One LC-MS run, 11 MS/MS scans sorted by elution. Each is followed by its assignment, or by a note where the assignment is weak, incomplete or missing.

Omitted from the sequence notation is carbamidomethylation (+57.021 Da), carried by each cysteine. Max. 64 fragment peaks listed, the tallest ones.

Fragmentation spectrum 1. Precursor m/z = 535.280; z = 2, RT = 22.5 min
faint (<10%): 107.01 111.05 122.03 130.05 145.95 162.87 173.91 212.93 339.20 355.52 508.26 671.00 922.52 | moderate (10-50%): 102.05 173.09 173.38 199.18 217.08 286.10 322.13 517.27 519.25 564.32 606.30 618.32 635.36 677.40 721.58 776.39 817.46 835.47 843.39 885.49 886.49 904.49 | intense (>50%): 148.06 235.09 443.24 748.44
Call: ILAHELASSE, 0.99
Explained intensity: 55%
Peptide ends: one end was not made by the enzyme
Peak identities:
- b7, 748.44
- y2, 235.09
- y1, 148.06
- b6, 677.40
- b8-H2O, 817.46
- b8, 835.47
- b5, 564.32
- b9-H2O, 904.49
- y2-H2O, 217.08
- a2, 199.18
- y8, 843.39
- y3, 322.13
- imm. E, 102.05
- y1-H2O, 130.05
- b6++, 339.20

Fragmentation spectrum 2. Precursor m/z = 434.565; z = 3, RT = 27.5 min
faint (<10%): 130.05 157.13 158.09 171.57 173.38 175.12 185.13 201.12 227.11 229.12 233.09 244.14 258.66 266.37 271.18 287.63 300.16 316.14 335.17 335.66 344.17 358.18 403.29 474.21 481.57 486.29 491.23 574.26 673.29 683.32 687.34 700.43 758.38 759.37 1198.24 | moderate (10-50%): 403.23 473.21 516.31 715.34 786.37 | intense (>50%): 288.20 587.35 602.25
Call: SRNDQ[+0.9840]IALDLR, 0.98
Explained intensity: 89%
Peak identities:
- b5, 602.25
- y5, 587.35
- y2, 288.20
- y4, 516.31
- y3, 403.23
- b6, 715.34
- b4, 473.21
- b7, 786.37
- a5, 574.26
- y6, 700.43
- internal-IA-CO, 157.13
- a6, 687.34
- y1, 175.12
- a7, 758.38
- internal-IA, 185.13
- b6++, 358.18
- y2-NH3, 271.18
- internal-ALD, 300.16
- internal-LD, 229.12
- internal-LD-CO, 201.12
- y1-NH3, 158.09
- b2, 244.14
- y4++, 258.66
- b2-NH3, 227.11

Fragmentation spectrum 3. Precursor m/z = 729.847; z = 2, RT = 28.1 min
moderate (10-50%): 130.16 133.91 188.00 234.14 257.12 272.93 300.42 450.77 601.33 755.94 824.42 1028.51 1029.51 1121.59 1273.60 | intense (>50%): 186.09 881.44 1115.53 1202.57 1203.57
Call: ANASSFGYNLAQ[+0.9840]SK, 0.55; or ANASSFGYN[+0.9840]LAQSK, 0.40
Peak identities (first sequence):
- y8, 881.44
- y11 iso1, 1203.57
- b2, 186.09
- y10, 1115.53
- y11, 1202.57
- y9 iso1, 1029.51
- y9, 1028.51
- b3, 257.12
- y12, 1273.60
- y7, 824.42
- y2, 234.14

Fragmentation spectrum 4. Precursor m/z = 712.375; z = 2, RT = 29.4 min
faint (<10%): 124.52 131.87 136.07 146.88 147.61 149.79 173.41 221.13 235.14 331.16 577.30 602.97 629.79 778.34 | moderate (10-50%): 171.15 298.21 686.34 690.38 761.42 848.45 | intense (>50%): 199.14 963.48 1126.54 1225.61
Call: VVVYDSALTETAR, 0.99
Explained intensity: 83%
Peptide ends: one end was not made by the enzyme
Peak identities:
- y10, 1126.54
- y11, 1225.61
- y9, 963.48
- b2, 199.14
- y8, 848.45
- a2, 171.15
- y6, 690.38
- y7, 761.42
- b3, 298.21
- y5, 577.30
- imm. Y, 136.07

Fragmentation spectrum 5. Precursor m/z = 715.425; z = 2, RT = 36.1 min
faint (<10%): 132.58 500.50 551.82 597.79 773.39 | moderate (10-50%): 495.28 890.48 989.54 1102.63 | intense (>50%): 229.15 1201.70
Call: TVVEHPGAVVIVPL, 0.90
Explained intensity: 94%
Peptide ends: one end was not made by the enzyme
Peak identities:
- b12, 1201.70
- y2, 229.15
- b11, 1102.63
- b10, 989.54
- b10++, 495.28
- b9, 890.48
- b8-H2O, 773.39
- b11++, 551.82

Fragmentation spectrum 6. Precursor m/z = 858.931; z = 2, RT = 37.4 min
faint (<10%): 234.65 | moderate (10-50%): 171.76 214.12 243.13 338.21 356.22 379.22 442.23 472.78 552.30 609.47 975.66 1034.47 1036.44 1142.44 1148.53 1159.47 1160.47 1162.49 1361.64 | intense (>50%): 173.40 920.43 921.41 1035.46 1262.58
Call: ELLVNLN[+0.9840]PQSFDGNR, 0.50; or ELLVNLNPQ[+0.9840]SFDGNR, 0.25; or ELLVNLNPQSFDGN[+0.9840]R, 0.10
Peak identities (first sequence):
- y11, 1262.58
- y8, 920.43
- y9, 1035.46
- y12, 1361.64
- b3, 356.22
- internal-VNLN[+0.9840], 442.23
- b2, 243.13
- internal-VN, 214.12
- y10, 1148.53
- b3-H2O, 338.21
- b5-NH3, 552.30

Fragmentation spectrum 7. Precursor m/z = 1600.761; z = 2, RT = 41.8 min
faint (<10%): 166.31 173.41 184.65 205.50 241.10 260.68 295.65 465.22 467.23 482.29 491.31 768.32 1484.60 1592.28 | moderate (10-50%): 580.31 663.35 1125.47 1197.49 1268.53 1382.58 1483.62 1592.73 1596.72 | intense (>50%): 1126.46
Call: QAGINITLSSASFNTVITNAAPCTSSQ[+0.9840]ASCK, 0.85
Explained intensity: 68%
Peak identities:
- y10, 1126.46
- y14, 1483.62
- y11, 1197.49
- b6-NH3, 580.31
- y12, 1268.53
- y13, 1382.58
- y15, 1596.72
- y7, 768.32
- y4, 465.22
- b5-NH3, 467.23

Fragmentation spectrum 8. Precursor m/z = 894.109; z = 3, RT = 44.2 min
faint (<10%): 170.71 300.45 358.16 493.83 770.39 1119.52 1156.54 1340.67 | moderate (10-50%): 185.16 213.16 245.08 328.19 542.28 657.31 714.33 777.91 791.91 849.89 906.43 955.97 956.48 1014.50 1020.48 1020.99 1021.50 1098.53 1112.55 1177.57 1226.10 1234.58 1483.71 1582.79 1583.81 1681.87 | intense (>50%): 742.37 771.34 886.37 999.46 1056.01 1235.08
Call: VLDELAEVLDRDDVVIDGGN[+0.9840]GFYR, 0.98
Explained intensity: 87%
Peak identities:
- y8, 886.37
- y22++ iso1, 1235.08
- y9, 999.46
- y7, 771.34
- y19++, 1056.01
- b13++, 742.37
- y10, 1098.53
- y22++, 1234.58
- y18++ iso1, 1020.99
- b14, 1582.79
- y4, 542.28
- b13, 1483.71
- b15, 1681.87
- y20++, 1112.55
- a2, 185.16
- y16++, 906.43
- y18++, 1020.48
- b14++, 791.91
- y17++ iso1, 956.48
- y6, 714.33
- b2, 213.16
- y17++, 955.97
- b3, 328.19
- y15++, 849.89
- y5, 657.31
- internal-DE, 245.08
- precursor++, 1340.67
- b7, 770.39
- internal-LDE, 358.16

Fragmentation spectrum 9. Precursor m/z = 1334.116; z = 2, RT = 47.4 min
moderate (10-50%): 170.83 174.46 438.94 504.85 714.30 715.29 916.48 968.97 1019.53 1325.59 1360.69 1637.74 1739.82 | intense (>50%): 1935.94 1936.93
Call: EPMSWTPVTDYSDEIAQAVQ[+0.9840]TAAR, 0.30; or EPMSWTPVTDYSDEIAQ[+0.9840]AVQTAAR, 0.25
Peak identities (first sequence):
- y18 iso1, 1936.93
- y18, 1935.94
- y9, 916.48
- y16, 1739.82
- b6-H2O, 714.30
- y13, 1360.69
- precursor-NH3++, 1325.59

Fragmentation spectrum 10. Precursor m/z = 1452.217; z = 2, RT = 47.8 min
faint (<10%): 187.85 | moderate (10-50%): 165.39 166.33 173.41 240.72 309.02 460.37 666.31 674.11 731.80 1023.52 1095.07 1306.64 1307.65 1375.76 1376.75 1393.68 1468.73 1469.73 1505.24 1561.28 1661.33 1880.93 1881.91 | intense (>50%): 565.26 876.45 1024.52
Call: VKGGTAYFAEGPGASPNYIFPLTPSTNF, 0.90
Explained intensity: 54%
Peptide ends: one end was not made by the enzyme
Peak identities:
- y5, 565.26
- y8, 876.45
- b10, 1024.52
- y9, 1023.52
- b19, 1880.93
- y6, 666.31
- b15, 1393.68
- b14 iso1, 1307.65
- b14, 1306.64

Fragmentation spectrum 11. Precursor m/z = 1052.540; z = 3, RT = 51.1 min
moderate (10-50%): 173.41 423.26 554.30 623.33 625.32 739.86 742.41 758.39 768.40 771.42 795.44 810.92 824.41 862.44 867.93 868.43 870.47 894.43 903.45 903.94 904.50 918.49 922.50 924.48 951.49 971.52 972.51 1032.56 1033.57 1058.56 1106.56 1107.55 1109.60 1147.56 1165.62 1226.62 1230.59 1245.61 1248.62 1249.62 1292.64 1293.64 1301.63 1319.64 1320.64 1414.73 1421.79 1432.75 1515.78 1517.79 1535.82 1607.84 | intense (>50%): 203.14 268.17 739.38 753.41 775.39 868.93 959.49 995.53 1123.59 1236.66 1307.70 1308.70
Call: ILMHQPLAQMQ[+0.9840]GQAADIAIQAEQIMYLK at M+1, 0.80
Peak identities:
- y11 iso1, 1308.70
- y10, 1236.66
- y9, 1123.59
- y11, 1307.70
- y8, 995.53
- b13++, 739.38
- b16++ iso2, 868.93
- y4, 554.30
- y7, 924.48
- b16++ iso1, 868.43
- b11 iso1, 1293.64
- y3, 423.26
- b9 iso1, 1033.57
- b8, 904.50
- b11, 1292.64
- b5, 623.33
- y6, 795.44
- b21-NH3++, 1107.55
- y13, 1535.82
- b9, 1032.56
- b16++, 867.93
- y9-NH3, 1106.56
- y13-H2O, 1517.79
- y13++, 768.40

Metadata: Taxon: Ferrimicrobium acidiphilum DSM 19497. Experimental condition: strain: DSM 19497; material: cells. Enzymatic digestion was performed using trypsin. MS instrument: Orbitrap Fusion | fragmentation: HCD.